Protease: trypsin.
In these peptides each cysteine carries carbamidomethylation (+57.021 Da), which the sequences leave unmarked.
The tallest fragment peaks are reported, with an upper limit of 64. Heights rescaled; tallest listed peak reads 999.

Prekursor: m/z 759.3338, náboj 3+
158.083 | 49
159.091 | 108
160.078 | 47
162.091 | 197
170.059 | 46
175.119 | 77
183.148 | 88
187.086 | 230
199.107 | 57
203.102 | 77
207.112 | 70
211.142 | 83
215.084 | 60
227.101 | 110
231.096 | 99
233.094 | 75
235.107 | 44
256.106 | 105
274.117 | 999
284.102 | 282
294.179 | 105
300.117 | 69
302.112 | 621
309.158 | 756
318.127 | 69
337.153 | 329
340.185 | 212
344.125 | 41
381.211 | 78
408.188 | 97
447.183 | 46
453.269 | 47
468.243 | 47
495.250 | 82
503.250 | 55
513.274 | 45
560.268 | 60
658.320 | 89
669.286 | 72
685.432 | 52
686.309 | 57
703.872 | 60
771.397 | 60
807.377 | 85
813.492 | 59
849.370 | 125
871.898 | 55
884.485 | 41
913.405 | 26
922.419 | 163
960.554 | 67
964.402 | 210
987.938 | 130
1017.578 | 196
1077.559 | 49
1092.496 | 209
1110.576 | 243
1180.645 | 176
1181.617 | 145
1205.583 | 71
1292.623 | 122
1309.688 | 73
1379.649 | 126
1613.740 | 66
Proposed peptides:
* DWMTESFSSLKDYW[Dioxidation]SSFK (highly likely)
PTMs: dioxidation on W14
Calculated mass: 2274.9780 Da
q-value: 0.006
Observed mass: 2274.980 Da
Interpreted peaks:
| m/z | ion |
|---|---|
| 159.091 | immonium W |
| 203.102 | int TE-CO |
| 207.112 | int SF-CO |
| 215.084 | int MT-H2O |
| 231.096 | int TE |
| 233.094 | int MT |
| 235.107 | int SF |
| 274.117 | a2 |
| 284.102 | b2-H2O |
| 294.179 | y2 |
| 302.112 | b2 |
| 318.127 | int WM |
| 381.211 | y3 |
| 468.243 | y4 |
| 669.286 | y5-NH3 |
| 686.309 | y5 |
| 807.377 | y13 2+ |
| 849.370 | y6 |
| 871.898 | y14 2+ |
| 913.405 | y15-H2O 2+ |
| 922.419 | y15 2+ |
| 964.402 | y7 |
| 987.938 | y16 2+ |
| 1092.496 | y8 |
| 1205.583 | y9 |
| 1292.623 | y10 |
| 1379.649 | y11 |
| 1613.740 | y13 |